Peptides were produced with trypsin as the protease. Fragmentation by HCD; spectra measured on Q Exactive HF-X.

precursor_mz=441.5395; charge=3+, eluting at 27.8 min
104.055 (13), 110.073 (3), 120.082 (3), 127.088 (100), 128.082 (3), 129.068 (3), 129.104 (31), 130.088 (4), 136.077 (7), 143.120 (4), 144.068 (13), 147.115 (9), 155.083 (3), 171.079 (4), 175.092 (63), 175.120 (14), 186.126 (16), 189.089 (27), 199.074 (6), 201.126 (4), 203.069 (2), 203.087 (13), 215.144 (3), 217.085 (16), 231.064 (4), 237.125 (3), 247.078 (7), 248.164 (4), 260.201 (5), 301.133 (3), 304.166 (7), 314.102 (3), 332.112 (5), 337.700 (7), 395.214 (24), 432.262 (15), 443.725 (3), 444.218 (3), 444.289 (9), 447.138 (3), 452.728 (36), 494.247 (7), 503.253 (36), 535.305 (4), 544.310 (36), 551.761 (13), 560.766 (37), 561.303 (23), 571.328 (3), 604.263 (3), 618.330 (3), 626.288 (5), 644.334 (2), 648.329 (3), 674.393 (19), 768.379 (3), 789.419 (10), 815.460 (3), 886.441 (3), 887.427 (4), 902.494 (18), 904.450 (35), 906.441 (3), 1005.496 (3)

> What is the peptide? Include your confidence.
{"AMDTN[Deamidated]DIEKER": "99%"}

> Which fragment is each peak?
  175.12 y1
  304.17 y2
  432.26 y3
  561.30 y4
  674.39 y5
  337.70 y5++
  789.42 y6
  395.21 y6++
  904.45 y7
  452.73 y7++
  1005.50 y8
  503.25 y8++
  560.77 y9++
  626.29 y10++
  203.09 b2
  886.44 y7-H2O
  887.43 y7-NH3
  443.73 y7-H2O++
  444.22 y7-NH3++
  494.25 y8-H2O++
  551.76 y9-H2O++
  175.09 a2
  189.09 internal-DT-CO
  199.07 internal-DT-H2O
  203.07 internal-N[Deamidated]D-CO
  217.09 internal-DT
  231.06 internal-N[Deamidated]D
  247.08 internal-MD
  314.10 internal-DTN[Deamidated]-H2O
  332.11 internal-DTN[Deamidated]
  447.14 internal-DTN[Deamidated]D
  104.06 M immonium

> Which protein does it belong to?
Large ribosomal subunit assembly factor BipA (typA, A0AB35FWT7, Leuconostoc gelidum), residues 44 to 54 (shared; other genes: 1).

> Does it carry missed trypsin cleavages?
The peptide has 1, after K9.

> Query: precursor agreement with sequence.
We calculate m/z 441.5346, so the error is +11.1 ppm.